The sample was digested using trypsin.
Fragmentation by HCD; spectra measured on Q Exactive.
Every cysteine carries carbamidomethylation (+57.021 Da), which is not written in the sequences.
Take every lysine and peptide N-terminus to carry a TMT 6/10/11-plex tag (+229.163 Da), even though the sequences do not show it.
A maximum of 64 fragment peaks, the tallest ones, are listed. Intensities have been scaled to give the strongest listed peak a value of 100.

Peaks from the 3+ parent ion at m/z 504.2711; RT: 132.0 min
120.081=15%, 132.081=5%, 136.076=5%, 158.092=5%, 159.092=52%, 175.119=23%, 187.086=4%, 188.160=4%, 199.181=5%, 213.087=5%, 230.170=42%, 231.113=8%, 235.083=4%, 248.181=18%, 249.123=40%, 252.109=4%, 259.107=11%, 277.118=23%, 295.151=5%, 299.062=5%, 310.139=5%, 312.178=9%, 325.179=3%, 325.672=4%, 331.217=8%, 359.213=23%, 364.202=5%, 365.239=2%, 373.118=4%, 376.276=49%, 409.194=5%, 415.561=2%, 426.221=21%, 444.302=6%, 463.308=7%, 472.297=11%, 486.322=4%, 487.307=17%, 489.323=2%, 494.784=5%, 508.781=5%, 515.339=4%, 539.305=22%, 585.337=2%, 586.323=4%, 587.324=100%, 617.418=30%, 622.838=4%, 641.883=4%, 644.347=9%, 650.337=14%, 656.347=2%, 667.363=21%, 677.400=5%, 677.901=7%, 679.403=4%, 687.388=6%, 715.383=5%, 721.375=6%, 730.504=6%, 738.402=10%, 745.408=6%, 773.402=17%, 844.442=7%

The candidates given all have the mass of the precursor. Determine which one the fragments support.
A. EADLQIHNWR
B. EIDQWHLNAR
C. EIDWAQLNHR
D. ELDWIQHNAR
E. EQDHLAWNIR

EIDWAQLNHR (C). Matches (b and y ions) = 2 for A, 5 for B, 11 for C, 6 for D and 2 for E.

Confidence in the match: very strong, 99%
Fragment annotation:
y1-NH3 158.092
immonium W 159.092
y1 175.119
whole tag 230.170
internal NH 252.109
y2-NH3 295.151
y2 312.178
y5-NH3 2+ 325.672
a1 331.217
b1 359.213
y3-NH3 409.194
y3 426.221
a2 444.302
b2 472.297
y4 539.305
b3 587.324
y5-NH3 650.337
y5 667.363
y6-NH3 721.375
y6 738.402
a4 745.408
b4 773.402
b5 844.442